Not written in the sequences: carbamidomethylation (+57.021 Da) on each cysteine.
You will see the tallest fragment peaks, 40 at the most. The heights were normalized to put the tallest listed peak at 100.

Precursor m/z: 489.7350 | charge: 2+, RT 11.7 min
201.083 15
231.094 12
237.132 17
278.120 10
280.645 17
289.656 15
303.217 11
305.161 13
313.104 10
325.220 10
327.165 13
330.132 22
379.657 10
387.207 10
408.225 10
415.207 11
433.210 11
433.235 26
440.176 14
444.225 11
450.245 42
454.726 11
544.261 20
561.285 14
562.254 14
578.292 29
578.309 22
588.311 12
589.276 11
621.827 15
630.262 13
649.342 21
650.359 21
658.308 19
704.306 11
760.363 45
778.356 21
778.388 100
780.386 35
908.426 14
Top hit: AEEAQQFR
Confidence: 95%
Next best: nothing close
Modified residues: none; Chemical formula: C41H63N13O15; Protein match: Uncharacterized protein (BruAb1_1836, Q57B34); Location: 311-318; Residues whose order the peaks leave open: A1-E2, Q6-R8
Fragment assignments: 778.388 [y6]; 760.363 [y6-H2O]; 450.245 [y3]; 578.309 [y4]; 330.132 [b3]; 649.342 [y5]; 289.656 [y4++]; 201.083 [b2]; 561.285 [y4-NH3]; 305.161 [y2-NH3]

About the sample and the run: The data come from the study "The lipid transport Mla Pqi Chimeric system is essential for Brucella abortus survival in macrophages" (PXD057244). Sample origin: Brucella abortus. Sample details: material: cell lysate; extract: Strep-tag affinity pull-down of MpcA (MagStrep XT beads). Protein cleavage by trypsin. What were the spectra measured on? timsTOF Pro.